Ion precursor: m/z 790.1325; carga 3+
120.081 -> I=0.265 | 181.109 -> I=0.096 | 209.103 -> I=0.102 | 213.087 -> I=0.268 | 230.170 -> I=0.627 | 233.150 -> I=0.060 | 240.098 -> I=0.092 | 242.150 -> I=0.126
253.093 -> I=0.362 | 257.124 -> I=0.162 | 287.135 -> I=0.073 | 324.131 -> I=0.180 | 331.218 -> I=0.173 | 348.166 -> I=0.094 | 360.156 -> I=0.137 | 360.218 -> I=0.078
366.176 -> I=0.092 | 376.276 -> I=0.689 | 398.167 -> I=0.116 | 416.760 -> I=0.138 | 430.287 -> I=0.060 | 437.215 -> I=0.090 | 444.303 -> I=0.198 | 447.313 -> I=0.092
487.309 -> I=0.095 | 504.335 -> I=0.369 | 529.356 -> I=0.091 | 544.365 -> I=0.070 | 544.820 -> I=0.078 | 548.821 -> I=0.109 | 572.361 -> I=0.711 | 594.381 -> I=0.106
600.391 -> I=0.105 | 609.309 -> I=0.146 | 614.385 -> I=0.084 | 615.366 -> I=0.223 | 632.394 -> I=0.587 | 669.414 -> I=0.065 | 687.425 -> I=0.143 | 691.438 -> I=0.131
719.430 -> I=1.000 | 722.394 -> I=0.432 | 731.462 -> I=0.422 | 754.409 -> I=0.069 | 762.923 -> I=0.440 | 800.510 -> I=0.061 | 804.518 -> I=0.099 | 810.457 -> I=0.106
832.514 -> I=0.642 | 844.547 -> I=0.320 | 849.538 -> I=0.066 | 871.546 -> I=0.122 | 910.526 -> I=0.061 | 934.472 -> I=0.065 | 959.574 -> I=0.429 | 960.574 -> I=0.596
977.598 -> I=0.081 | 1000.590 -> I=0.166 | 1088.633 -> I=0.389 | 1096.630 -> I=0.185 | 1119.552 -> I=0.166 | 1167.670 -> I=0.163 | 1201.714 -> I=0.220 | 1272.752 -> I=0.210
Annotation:
Imm-F: 120.081
int(AH-CO): 181.109
int(AH): 209.103
whole tag: 230.170
int(LQ): 242.150
int(HD): 253.093
int(QQ): 257.124
int(AHD): 324.131
b1+: 331.218
int(HDL): 366.176
y1+: 376.276
int(LAHD): 437.215
b2+: 444.303
y2-NH3+: 487.309
y2+: 504.335
a3+: 544.365
y7++: 548.821
b3+: 572.361
y3-H2O+: 614.385
y3-NH3+: 615.366
y3+: 632.394
a4+: 691.438
b4+: 719.430
y4+: 731.462
b11-NH3++: 754.409
b11++: 762.923
a5+: 804.518
b12-H2O++: 810.457
b5+: 832.514
y5+: 844.547
y6+: 959.574
b6+: 960.574
b7+: 1088.633
y7+: 1096.630
y8+: 1167.670
b8+: 1201.714
b9+: 1272.752
Potential peptides:
* [TMT6plex]-TLQFIQQLAHDLVQQK[TMT6plex] (99%)
Mods: a TMT 6/10/11-plex tag on the N-terminus and a TMT 6/10/11-plex tag on K16 | Formula: C102[13C]8H180N26[15N]2O29 | Theoretical neutral mass: 2367.3680 Da | Error: +3.2 ppm | Cleavages seen: 15 of 15 | From protein: Zinc finger ZZ-type and EF-hand domain-containing protein 1 (ZZEF1, O43149) | Protein's organism: Homo sapiens | Precursor neutral mass: 2367.376 Da | Stretches of unproven order: none

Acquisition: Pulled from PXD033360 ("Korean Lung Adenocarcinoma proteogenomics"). The sample was obtained from Homo sapiens. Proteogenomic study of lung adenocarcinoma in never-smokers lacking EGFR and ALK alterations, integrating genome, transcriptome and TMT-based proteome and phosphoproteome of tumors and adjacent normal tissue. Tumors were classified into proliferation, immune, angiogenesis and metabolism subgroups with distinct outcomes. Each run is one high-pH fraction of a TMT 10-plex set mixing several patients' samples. Conditions of this sample: material: lung tissue; clinical group: never-smoker lung adenocarcinoma without EGFR or ALK alteration; extract: tryptic peptides, high-pH reversed-phase fraction, global proteome; fraction: 5. The enzyme used for digestion was trypsin. Mass spectrometer: Q Exactive. Fragmentation method: HCD.